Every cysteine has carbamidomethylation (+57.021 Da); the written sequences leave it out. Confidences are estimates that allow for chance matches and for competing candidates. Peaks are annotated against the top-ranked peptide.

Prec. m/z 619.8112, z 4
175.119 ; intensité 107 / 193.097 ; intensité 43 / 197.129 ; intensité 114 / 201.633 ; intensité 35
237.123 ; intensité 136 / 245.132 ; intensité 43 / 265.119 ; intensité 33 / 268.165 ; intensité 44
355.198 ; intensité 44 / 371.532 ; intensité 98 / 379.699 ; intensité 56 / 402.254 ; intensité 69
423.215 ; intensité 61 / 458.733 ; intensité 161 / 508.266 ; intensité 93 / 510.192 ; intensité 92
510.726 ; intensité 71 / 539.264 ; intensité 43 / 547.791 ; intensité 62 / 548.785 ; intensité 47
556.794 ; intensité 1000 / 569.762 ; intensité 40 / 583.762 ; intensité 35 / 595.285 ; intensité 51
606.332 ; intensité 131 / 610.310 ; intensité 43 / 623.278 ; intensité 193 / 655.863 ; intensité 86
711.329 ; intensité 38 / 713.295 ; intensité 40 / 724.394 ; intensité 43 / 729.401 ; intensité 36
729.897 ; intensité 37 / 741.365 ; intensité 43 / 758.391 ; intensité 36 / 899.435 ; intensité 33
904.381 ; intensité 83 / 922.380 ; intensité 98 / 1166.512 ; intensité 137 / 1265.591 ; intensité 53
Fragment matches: 175.119 is y1 +R; 402.254 is y3 +AR; 201.633 is y3++; 758.391 is y7; 379.699 is y7++; 423.215 is y8++ +S; 458.733 is y9++ +A; 508.266 is y10++ +V; 556.794 is y11++ +P; 371.532 is y11+++; 606.332 is y12++ +V; 655.863 is y13++ +V; 729.401 is y14++ +F; 510.192 is b4; 623.278 is b5 +I; 1166.512 is b10; 583.762 is b10++; 1265.591 is b11 +V; 741.365 is y7-NH3; 899.435 is y9-NH3; 547.791 is y11-H2O++; 904.381 is b8-H2O; 595.285 is a5; 197.129 is int VP; 268.165 is int PVA; 355.198 is int PVAS; 729.897 is y14++ isotope
Candidate sequences:
- NEEHIPDSPFVVPVASPSGDARR (0.99)
PTMs: none; Calculated mass: 2475.2142 Da; Precursor mass error: +0.6 ppm; Explained intensity: 81%; Protein's organism: Homo sapiens; Residues the ladder does not order: N1-H4, P6-P9, P17-D20, A21-R22

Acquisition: The sample is from Homo sapiens. The fragmentation method was HCD.